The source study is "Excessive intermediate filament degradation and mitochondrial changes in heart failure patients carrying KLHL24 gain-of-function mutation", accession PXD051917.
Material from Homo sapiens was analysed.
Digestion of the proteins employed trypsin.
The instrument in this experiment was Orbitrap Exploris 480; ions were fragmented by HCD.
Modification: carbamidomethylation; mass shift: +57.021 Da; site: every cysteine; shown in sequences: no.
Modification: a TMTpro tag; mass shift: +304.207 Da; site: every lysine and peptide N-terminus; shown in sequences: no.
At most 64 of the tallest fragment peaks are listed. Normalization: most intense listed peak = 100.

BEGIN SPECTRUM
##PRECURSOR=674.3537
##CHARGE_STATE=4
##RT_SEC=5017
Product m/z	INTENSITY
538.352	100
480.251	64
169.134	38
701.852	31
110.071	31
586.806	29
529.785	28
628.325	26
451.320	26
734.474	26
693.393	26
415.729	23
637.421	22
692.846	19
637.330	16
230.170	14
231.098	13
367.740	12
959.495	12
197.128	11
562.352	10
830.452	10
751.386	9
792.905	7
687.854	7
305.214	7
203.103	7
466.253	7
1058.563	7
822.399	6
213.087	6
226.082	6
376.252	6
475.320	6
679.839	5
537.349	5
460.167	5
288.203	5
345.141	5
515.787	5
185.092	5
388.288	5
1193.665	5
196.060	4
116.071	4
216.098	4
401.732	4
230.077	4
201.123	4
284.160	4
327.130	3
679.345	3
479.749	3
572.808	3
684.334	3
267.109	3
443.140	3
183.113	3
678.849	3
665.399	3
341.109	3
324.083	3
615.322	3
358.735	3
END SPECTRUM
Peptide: AVSMHEVNTEVTENDPVSK (confidence 99%)
Modifications: only the fixed ones
Monoisotopic mass: 2693.3827 Da
Precursor mass error: +1.1 ppm
Matched intensity: 86%
Source protein: Sodium/calcium exchanger 1 (SLC8A1, P32418)
Species: Homo sapiens
Neutral mass: 2693.386 Da
Stretches of unproven order: T12-D15
What each peak is:
538.35 → y2
480.25 → b6^2
169.13 → int PV-CO
701.85 → b10^2
110.07 → imm(H)
586.81 → b8^2
529.79 → b7^2
628.33 → b9-H2O^2
451.32 → y1
734.47 → y4
693.39 → b4
415.73 → b5^2
637.42 → y3
692.85 → b10-H2O^2
637.33 → b9^2
231.10 → int TE
367.74 → y4^2
959.50 → b6
197.13 → int PV
562.35 → b3
830.45 → b5
751.39 → b11^2
792.91 → b12-H2O^2
305.21 → intact tag
203.10 → int TE-CO
1058.56 → b7
213.09 → int DP
376.25 → b1
475.32 → b2
460.17 → int TEND
345.14 → int NTE
185.09 → int DP-CO
216.10 → int NT
230.08 → int ND
201.12 → int VT
284.16 → int PVS
327.13 → int NDP
267.11 → int HE
183.11 → int VT-H2O
665.40 → a4
358.74 → y4-H2O^2